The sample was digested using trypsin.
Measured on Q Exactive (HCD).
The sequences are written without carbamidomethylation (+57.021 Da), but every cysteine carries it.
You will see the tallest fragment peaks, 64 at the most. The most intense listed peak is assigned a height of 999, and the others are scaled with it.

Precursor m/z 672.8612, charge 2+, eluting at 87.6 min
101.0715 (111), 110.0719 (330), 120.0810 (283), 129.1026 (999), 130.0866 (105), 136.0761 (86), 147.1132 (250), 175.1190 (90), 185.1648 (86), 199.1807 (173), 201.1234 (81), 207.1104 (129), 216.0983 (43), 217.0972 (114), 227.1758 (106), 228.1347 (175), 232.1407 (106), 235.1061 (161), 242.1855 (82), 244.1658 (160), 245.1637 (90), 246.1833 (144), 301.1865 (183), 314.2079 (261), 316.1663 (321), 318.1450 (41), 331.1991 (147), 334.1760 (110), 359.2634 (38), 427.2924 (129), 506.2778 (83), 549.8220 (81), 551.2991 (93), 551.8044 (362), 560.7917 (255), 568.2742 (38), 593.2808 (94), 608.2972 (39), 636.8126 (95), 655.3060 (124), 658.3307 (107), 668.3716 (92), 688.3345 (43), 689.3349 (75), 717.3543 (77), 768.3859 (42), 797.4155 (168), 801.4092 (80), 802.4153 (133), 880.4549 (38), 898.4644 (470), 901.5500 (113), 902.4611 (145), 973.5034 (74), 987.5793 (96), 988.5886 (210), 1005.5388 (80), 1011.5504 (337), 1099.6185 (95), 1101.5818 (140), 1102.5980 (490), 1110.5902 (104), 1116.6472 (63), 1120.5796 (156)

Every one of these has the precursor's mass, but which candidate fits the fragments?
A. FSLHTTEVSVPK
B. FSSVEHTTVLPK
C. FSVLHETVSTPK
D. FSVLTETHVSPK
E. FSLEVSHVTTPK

D
b and y ions with a match: 3 for A, 3 for B, 7 for C, 10 for D and 3 for E.

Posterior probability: 99%
Matched peaks: 110.0719 imm. H, 120.0810 imm. F, 129.1026 y1-H2O, 130.0866 y1-NH3, 147.1132 y1, 207.1104 a2, 217.0972 b2-H2O, 235.1061 b2, 244.1658 y2, 314.2079 int(VLT), 316.1663 b3-H2O, 331.1991 y3, 334.1760 b3, 506.2778 y9++, 668.3716 y6, 797.4155 y7, 880.4549 y8-H2O, 898.4644 y8, 1011.5504 y9